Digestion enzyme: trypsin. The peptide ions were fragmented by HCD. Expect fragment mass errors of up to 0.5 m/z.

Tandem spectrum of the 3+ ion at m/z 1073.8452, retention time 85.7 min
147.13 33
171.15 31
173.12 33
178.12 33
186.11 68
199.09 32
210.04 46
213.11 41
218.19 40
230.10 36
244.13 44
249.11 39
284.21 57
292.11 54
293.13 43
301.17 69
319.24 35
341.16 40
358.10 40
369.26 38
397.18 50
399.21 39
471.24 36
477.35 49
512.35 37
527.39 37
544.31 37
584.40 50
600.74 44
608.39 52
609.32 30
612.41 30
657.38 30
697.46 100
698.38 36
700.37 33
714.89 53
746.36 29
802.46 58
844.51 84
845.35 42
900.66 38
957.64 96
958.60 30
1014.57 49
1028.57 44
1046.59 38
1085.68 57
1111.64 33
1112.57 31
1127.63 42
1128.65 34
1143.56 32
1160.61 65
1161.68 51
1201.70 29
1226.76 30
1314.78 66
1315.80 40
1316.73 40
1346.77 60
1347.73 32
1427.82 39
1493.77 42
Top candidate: [Carbamidomethyl]-KDPEGLFLQDNIVAEFSVDENGHMSATAK, 75%; else K[Carbamidomethyl]DPEGLFLQDNIVAEFSVDENGHMSATAK, 5%
Localization is not certain.
Precursor neutral mass: 3218.514 Da
Marked peaks under the best match: y1 (147.13), y2 (218.19), y3 (319.24), y5 (477.35), y6 (608.39), y8 (802.46), y11 (1160.61), y13 (1346.77), y14 (1493.77), b2 (301.17), b4 (527.39), b5 (584.40), b6 (697.46), b7 (844.51), b8 (957.64), b9 (1085.68), b11 (1314.78), b11(2+) (657.38), b12 (1427.82), b6 13C (698.38), b7 13C (845.35), b8 13C (958.60), y11 13C (1161.68), b11 13C (1315.80), y13 13C (1347.73)